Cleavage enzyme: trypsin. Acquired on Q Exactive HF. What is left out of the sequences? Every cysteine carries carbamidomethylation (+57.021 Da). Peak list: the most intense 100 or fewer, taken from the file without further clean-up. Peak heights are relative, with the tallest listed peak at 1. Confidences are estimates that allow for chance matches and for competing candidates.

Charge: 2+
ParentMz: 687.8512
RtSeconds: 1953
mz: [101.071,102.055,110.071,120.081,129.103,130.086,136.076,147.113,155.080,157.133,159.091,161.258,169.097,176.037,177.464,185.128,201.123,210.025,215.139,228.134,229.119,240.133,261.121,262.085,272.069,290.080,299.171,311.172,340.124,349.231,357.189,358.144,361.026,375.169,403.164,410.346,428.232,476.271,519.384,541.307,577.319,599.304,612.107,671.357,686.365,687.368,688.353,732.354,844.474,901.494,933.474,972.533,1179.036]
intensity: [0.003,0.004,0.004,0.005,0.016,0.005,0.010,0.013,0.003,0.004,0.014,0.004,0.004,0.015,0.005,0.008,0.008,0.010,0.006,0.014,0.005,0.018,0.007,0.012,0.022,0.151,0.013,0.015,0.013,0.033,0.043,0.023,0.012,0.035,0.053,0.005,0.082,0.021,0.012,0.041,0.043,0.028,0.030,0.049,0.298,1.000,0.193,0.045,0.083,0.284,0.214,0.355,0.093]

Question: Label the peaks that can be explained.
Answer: 147.113 is y1+ +K, 476.271 is y4+ +ETV, 577.319 is y5+ +T, 844.474 is y8+ +PGL, 901.494 is y9+ +G, 972.533 is y10+ +A, 176.037 is b1+ +[Formyl]-M[Oxidation], 290.080 is b2+ +N, 403.164 is b3+ +L, 129.103 is y1-H2O+, 130.086 is y1-NH3+, 272.069 is b2-H2O+, 262.085 is a2+, 375.169 is a3+, 155.080 is internal GP, 157.133 is internal LA-CO, 185.128 is internal LA, 201.123 is internal TV, 215.139 is internal LT, 228.134 is internal NL, 299.171 is internal NLA, 599.304 is internal PGLTET, 102.055 is E immonium

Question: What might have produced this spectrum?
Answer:
1. [Formyl]-M[Oxidation]NLAGPGLTETVK: very likely, 90%